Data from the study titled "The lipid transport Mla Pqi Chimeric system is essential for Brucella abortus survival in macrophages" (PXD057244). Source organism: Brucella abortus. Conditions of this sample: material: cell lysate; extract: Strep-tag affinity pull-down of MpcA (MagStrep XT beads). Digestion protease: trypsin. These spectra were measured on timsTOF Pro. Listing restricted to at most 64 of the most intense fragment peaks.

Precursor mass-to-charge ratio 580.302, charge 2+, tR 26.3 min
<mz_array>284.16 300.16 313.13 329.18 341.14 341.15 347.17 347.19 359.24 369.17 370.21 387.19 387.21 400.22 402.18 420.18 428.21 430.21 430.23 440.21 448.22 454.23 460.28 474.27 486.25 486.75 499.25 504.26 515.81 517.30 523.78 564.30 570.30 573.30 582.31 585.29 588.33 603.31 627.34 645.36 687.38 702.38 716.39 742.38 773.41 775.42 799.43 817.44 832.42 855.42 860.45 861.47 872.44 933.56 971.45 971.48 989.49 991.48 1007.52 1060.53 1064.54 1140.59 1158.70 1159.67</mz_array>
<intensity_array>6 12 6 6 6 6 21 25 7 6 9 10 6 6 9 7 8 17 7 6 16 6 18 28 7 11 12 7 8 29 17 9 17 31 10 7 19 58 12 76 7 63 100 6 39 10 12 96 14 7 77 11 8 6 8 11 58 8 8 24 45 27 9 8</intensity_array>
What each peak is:
mz,ion
300.16,b3
359.24,y3
369.17,b4-H2O
387.19,b4
387.21,y7++
440.21,b5-H2O
474.27,y4
486.25,y9-H2O++
585.29,y5-H2O
603.31,y5
702.38,y6
773.41,y7
860.45,y8
971.48,y9-H2O
989.49,y9
1060.53,y10
Best match: VAESAVEDALR 99%
Mods: none
Monoisotopic mass: 1158.5881 Da
Matched intensity: 34%
Bonds covered: 8 of 10
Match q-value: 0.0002
Protein match: Methionine adenosyltransferase (metK, Q57AA5)
Species: Brucella abortus
Neutral mass: 1158.589 Da
Residues the ladder does not order: A9-R11